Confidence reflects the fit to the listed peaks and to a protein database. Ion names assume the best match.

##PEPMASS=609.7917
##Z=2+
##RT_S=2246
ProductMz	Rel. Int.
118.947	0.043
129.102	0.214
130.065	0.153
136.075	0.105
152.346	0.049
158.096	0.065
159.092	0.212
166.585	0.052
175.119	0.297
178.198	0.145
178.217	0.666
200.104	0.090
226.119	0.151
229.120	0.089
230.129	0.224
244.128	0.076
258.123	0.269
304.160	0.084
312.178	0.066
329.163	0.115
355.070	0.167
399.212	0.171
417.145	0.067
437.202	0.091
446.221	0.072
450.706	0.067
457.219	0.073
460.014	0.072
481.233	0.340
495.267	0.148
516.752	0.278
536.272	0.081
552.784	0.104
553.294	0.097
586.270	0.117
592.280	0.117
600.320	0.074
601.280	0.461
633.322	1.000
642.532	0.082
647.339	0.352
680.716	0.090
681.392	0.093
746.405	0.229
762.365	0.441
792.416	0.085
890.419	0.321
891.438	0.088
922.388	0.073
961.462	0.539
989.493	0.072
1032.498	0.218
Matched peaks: 159.092 -> imm W; 175.119 -> y1; 200.104 -> int(AQ); 230.129 -> a2; 258.123 -> b2; 312.178 -> y2; 329.163 -> b3; 399.212 -> y3; 437.202 -> y7-NH3²⁺; 457.219 -> b4; 481.233 -> y8²⁺; 516.752 -> y9²⁺; 536.272 -> y4; 586.270 -> b5; 601.280 -> p-NH3²⁺; 633.322 -> y5; 762.365 -> y6; 890.419 -> y7; 961.462 -> y8; 1032.498 -> y9
Plausible peptides:
* WAAQEPHSHR 99%
Modifications: none
Molecular formula: C53H75N19O15
Share of listed intensity explained: 57%
Backbone bonds with an ion: 9 of 9
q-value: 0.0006
From protein: Plasminogen (PLG, P12545)
Position in protein: 505-514
Taxon: Macaca mulatta
Measured neutral mass: 1217.569 Da
Specificity: one end was not made by the enzyme

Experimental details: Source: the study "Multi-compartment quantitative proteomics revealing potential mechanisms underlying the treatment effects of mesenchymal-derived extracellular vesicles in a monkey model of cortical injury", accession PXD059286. The sample was taken from Macaca mulatta. Experimental condition: material: depleted plasma; health: cortical injury of primary motor cortex; time: 14 days after injury (before second infusion). The proteins underwent trypsin digestion. These are HCD spectra acquired on Orbitrap Fusion Lumos.